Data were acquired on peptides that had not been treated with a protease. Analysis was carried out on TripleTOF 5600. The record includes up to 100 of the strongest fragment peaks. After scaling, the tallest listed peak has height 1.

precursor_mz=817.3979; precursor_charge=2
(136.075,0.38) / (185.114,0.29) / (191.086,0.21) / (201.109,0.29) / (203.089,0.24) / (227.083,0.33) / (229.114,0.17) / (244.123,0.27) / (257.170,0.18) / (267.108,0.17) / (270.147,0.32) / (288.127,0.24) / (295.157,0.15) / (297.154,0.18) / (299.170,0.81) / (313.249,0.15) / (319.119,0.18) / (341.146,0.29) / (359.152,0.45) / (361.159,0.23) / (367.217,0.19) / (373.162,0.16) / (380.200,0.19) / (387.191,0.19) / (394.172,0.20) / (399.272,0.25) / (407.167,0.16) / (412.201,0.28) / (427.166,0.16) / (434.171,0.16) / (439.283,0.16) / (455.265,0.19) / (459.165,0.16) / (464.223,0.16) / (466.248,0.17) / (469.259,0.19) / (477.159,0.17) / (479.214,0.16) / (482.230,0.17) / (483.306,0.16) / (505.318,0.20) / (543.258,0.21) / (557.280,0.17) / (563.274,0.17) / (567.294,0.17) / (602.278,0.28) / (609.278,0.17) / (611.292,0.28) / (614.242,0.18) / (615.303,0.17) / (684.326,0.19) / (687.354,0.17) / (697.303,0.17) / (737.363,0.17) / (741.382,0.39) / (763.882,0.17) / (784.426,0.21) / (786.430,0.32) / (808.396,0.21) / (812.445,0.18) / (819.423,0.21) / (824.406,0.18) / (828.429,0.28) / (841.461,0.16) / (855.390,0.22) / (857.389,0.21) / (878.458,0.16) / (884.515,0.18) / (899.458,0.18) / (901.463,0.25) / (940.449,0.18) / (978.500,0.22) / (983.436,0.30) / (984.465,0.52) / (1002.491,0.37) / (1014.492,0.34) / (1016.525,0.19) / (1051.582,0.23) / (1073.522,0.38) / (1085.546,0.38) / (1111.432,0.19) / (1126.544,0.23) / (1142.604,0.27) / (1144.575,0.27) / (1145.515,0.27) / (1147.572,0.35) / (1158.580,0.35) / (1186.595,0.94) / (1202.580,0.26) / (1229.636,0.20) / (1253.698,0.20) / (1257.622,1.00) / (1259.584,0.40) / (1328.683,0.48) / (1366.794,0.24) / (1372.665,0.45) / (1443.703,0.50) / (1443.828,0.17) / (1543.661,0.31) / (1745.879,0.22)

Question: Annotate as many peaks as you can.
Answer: y9 at 978.500, b3 +ALN at 299.170, b5 +ED at 543.258, b7 +LR at 812.445, b8 +S at 899.458, b9 +W at 1085.546, b10 +T at 1186.595, b11 +A at 1257.622, b12 +A at 1328.683, b13 +D at 1443.703, y3-H2O at 288.127, y4-H2O at 359.152, y10-H2O at 1073.522, b14-H2O²⁺ at 763.882, a11 at 1229.636, precursor-H2O²⁺ at 808.396

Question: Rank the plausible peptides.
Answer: ALNEDLRSWTAADTA
Match probability: 0.99
Other possibilities: none in contention

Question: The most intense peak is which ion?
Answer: m/z 1257.622 is labelled b11, which refers to the first 11 residues (ALNEDLRSWTA), charge 1+.

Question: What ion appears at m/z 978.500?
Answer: Identity of m/z 978.500: y9 - the last 9 residues (RSWTAADTA), charge 1+.